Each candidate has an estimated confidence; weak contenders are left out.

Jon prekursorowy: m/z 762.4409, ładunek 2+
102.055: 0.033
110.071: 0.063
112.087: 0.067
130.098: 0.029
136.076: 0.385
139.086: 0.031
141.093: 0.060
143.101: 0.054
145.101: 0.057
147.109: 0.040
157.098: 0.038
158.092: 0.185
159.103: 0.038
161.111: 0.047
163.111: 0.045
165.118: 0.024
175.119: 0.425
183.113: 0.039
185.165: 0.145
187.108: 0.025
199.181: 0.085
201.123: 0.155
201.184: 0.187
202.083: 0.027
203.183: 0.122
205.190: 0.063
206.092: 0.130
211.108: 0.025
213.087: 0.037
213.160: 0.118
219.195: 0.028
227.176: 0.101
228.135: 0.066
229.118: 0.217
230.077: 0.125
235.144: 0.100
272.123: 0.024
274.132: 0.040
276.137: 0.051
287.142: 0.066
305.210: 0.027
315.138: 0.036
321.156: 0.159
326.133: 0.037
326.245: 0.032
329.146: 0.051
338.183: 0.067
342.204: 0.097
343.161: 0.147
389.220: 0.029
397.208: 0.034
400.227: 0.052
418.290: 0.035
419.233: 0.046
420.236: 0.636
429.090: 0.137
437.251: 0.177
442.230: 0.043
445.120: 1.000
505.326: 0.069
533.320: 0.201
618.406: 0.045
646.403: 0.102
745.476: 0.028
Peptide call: [+304.2054]-DLIVLNDVYR
Certainty: 99%
Other contenders: -
Error: +0.7 ppm; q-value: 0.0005; From protein: Aminopeptidase N (Anpep, P15684); Observed mass: 1522.867 Da
Assignments:
102.055: 0.033 = ?
110.071: 0.063 = ?
112.087: 0.067 = imm. R-NH3
130.098: 0.029 = ?
136.076: 0.385 = imm. Y
139.086: 0.031 = ?
141.093: 0.060 = ?
143.101: 0.054 = ?
145.101: 0.057 = ?
147.109: 0.040 = ?
157.098: 0.038 = ?
158.092: 0.185 = y1-NH3
159.103: 0.038 = ?
161.111: 0.047 = ?
163.111: 0.045 = ?
165.118: 0.024 = ?
175.119: 0.425 = y1
183.113: 0.039 = ?
185.165: 0.145 = ?
187.108: 0.025 = ?
199.181: 0.085 = ?
201.123: 0.155 = ?
201.184: 0.187 = ?
202.083: 0.027 = ?
203.183: 0.122 = ?
205.190: 0.063 = ?
206.092: 0.130 = ?
211.108: 0.025 = ?
213.087: 0.037 = ?
213.160: 0.118 = ?
219.195: 0.028 = ?
227.176: 0.101 = ?
228.135: 0.066 = ?
229.118: 0.217 = ?
230.077: 0.125 = ?
235.144: 0.100 = ?
272.123: 0.024 = ?
274.132: 0.040 = ?
276.137: 0.051 = ?
287.142: 0.066 = ?
305.210: 0.027 = intact tag
315.138: 0.036 = ?
321.156: 0.159 = y2-NH3
326.133: 0.037 = ?
326.245: 0.032 = LIV internal
329.146: 0.051 = NDV internal
338.183: 0.067 = y2
342.204: 0.097 = ?
343.161: 0.147 = LND internal
389.220: 0.029 = ?
397.208: 0.034 = ?
400.227: 0.052 = ?
418.290: 0.035 = ?
419.233: 0.046 = y3-H2O
420.236: 0.636 = b1
429.090: 0.137 = ?
437.251: 0.177 = y3
442.230: 0.043 = VLND internal
445.120: 1.000 = ?
505.326: 0.069 = a2
533.320: 0.201 = b2
618.406: 0.045 = a3
646.403: 0.102 = b3
745.476: 0.028 = b4

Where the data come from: The sample material stems from Rattus rattus. Conditions of this sample: material: INS-1E insulinoma cells; strain: INS-1E. The peptides result from digestion with trypsin. MS instrument: LTQ Orbitrap Velos | fragmentation: HCD.